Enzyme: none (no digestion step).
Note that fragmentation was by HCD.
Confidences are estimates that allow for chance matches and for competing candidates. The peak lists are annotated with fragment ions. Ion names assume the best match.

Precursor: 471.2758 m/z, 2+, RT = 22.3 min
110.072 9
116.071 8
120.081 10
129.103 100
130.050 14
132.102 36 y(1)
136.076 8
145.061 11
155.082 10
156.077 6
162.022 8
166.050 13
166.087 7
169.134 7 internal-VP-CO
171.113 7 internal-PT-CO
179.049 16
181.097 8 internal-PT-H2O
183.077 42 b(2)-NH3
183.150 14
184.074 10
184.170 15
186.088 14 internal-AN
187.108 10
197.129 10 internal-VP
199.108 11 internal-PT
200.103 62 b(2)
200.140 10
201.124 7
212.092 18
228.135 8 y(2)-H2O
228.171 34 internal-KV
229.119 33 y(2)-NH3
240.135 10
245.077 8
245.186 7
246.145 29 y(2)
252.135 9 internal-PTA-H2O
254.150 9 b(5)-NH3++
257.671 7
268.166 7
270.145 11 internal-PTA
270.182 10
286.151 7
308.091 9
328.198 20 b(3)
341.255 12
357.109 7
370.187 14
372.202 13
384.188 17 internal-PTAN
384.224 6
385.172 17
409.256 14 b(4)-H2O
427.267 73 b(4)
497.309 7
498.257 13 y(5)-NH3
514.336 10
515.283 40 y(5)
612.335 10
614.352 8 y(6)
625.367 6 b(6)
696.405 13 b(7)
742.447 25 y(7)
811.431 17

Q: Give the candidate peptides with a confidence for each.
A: AQKVPTANL
Conf.: almost certain